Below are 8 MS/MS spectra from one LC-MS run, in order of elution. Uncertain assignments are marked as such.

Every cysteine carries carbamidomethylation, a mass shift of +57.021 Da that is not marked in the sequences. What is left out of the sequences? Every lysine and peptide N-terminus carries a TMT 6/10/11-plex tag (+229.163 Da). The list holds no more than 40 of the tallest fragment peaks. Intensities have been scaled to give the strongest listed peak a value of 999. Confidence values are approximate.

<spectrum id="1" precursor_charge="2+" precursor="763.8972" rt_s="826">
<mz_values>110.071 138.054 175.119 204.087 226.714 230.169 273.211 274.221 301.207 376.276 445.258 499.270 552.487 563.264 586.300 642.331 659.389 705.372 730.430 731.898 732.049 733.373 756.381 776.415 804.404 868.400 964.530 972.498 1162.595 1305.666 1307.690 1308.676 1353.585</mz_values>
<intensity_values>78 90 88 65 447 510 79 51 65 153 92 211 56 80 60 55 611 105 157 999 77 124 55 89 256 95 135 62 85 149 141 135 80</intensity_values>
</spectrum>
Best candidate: AM(ox)DSFAPGEK
Posterior probability: 99%
Observed mass: 1525.780 Da
Fragment ions: y1 (376.276); y4 (659.389); y5 (730.430); y7 (964.530); b1 (301.207); b3 (563.264); b6 (868.400); y9-CH4SO (1162.595); b3-CH4SO (499.270); b4-CH4SO (586.300); b5-CH4SO (733.373); b6-CH4SO (804.404); a1 (273.211); prec-CH4SO^2 (731.898); whole tag (230.169)

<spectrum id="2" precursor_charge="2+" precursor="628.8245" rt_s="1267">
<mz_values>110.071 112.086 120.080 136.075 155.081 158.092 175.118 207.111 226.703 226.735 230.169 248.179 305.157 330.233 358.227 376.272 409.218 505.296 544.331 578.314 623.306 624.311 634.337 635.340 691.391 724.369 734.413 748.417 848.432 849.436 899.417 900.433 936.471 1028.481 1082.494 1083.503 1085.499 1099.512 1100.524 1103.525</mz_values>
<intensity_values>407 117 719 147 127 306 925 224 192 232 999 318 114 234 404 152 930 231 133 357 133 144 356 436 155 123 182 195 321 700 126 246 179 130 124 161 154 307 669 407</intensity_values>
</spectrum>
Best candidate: QFEVDSFR
Posterior probability: 99%
Observed mass: 1255.634 Da
Fragment ions: y1 (175.118); y3 (409.218); y5 (623.306); y7 (899.417); b1 (358.227); b2 (505.296); b3 (634.337); b5 (848.432); y1-NH3 (158.092); y2-NH3 (305.157); a1 (330.233); Imm-R-NH3 (112.086); Imm-F (120.080); whole tag (230.169)

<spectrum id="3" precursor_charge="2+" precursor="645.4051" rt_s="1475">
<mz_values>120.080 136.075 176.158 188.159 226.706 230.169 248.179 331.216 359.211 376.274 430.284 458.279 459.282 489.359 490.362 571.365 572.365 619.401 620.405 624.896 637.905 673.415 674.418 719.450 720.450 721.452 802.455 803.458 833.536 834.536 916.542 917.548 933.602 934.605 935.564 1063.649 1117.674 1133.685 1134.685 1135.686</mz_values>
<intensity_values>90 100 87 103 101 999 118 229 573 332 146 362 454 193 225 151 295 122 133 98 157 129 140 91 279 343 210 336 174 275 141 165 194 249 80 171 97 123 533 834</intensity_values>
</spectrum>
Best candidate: EVITELK
Posterior probability: 55%
Alternatives: EVLTELK (confidence 40%)
These differ only by I and L, which have the same mass.
Observed mass: 1288.796 Da
Fragment ions (top candidate): y1 (376.274); y2 (489.359); y4 (719.450); b1 (359.211); b2 (458.279); b3 (571.365); a1 (331.216); a2 (430.284); whole tag (230.169)

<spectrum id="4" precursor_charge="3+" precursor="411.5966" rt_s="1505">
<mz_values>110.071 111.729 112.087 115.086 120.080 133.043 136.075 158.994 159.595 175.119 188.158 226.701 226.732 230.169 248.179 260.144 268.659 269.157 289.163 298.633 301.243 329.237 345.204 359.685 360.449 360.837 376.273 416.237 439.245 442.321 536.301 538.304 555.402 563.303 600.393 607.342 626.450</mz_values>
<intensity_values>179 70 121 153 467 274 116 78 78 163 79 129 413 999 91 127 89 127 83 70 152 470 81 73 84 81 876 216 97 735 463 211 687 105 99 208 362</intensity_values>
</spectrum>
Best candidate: VLLAACK
Posterior probability: 99%
Observed mass: 1231.768 Da
Fragment ions: y1 (376.273); y2 (536.301); y2^2 (268.659); y3 (607.342); b1 (329.237); b2 (442.321); b3 (555.402); b4 (626.450); y2-NH3^2 (260.144); a1 (301.243); Imm-C(cam) (133.043); whole tag (230.169)

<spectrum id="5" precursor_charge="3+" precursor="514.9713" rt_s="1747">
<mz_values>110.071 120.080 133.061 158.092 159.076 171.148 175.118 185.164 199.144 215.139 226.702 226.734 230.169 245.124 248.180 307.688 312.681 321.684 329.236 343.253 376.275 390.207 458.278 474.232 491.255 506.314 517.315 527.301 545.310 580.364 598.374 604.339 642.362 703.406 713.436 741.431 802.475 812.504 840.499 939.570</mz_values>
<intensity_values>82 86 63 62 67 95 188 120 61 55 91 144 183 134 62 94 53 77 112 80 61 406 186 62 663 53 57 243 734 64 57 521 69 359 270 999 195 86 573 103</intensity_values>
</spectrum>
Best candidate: VESPVVVITGASR
Posterior probability: 99%
Observed mass: 1541.892 Da
Fragment ions: y1 (175.118); y4 (390.207); y5 (491.255); y6 (604.339); y7 (703.406); y8 (802.475); b1 (329.236); b2 (458.278); b3 (545.310); b4 (642.362); b5 (741.431); b6 (840.499); b7 (939.570); y1-NH3 (158.092); y2-NH3 (245.124); y5-NH3 (474.232); b3-H2O (527.301); a3 (517.315); a5 (713.436); a6 (812.504); TG internal (159.076); VV-CO internal (171.148); VV internal (199.144); IT internal (215.139); whole tag (230.169)

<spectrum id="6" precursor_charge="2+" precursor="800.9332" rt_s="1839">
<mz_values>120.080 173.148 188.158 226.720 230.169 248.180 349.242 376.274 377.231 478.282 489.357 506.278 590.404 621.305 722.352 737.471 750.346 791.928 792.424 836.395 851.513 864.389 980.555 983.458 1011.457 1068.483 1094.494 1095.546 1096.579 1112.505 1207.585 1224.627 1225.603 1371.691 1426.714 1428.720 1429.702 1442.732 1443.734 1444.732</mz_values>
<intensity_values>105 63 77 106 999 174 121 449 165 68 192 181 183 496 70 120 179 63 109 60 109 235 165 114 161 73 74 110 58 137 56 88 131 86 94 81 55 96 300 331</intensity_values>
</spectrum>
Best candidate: FEDENFTLK
Posterior probability: 99%
Observed mass: 1599.852 Da
Fragment ions: y1 (376.274); y2 (489.357); y3 (590.404); y4 (737.471); y5 (851.513); y6 (980.555); y8 (1224.627); b2 (506.278); b3 (621.305); b4 (750.346); b5 (864.389); b6 (1011.457); b7 (1112.505); b7-H2O (1094.494); b8-H2O (1207.585); a1 (349.242); a2 (478.282); a4 (722.352); a5 (836.395); a6 (983.458); prec-H2O^2 (791.928); prec-NH3^2 (792.424); Imm-F (120.080); whole tag (230.169)

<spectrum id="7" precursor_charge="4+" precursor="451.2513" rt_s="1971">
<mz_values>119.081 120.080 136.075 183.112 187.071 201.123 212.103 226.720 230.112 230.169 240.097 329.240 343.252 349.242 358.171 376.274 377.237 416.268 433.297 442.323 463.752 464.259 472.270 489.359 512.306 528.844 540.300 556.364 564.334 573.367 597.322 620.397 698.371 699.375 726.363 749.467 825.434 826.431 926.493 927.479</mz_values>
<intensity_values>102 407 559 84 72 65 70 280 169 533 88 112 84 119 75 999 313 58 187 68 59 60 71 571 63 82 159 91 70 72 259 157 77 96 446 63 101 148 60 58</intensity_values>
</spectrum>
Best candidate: FYGEVTQQMLK
Posterior probability: 99%
Observed mass: 1800.976 Da
Fragment ions: y1 (376.274); y2 (489.359); y3 (620.397); b1 (377.237); b2 (540.300); b3 (597.322); b4 (726.363); b5 (825.434); a1 (349.242); a2 (512.306); a4 (698.371); VT-H2O internal (183.112); GE internal (187.071); VT internal (201.123); TQ-H2O internal (212.103); TQ internal (230.112); TQQ internal (358.171); Imm-F (120.080); Imm-Y (136.075); whole tag (230.169)

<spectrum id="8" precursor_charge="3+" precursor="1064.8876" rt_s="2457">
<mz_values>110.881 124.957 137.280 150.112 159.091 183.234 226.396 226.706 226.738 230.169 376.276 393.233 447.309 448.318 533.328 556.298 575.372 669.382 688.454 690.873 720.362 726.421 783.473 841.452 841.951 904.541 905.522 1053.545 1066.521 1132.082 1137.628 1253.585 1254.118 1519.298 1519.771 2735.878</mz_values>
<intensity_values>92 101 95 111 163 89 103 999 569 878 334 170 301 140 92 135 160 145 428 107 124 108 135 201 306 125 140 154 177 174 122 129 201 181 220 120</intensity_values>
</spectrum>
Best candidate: YYLLTNRPEVSDTSFSWTDLQAK
Posterior probability: 90%
Observed mass: 3191.641 Da
Fragment ions: y1 (376.276); y2 (447.309); y3 (575.372); y4 (688.454); b1 (393.233); b2 (556.298); b3 (669.382); Imm-W (159.091); whole tag (230.169); y2+i (448.318)

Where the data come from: Material from Arabidopsis thaliana was analysed. Recorded for this sample: material: whole seedlings. Cleavage enzyme: trypsin. Tandem mass spectra were obtained on Q Exactive by means of HCD fragmentation.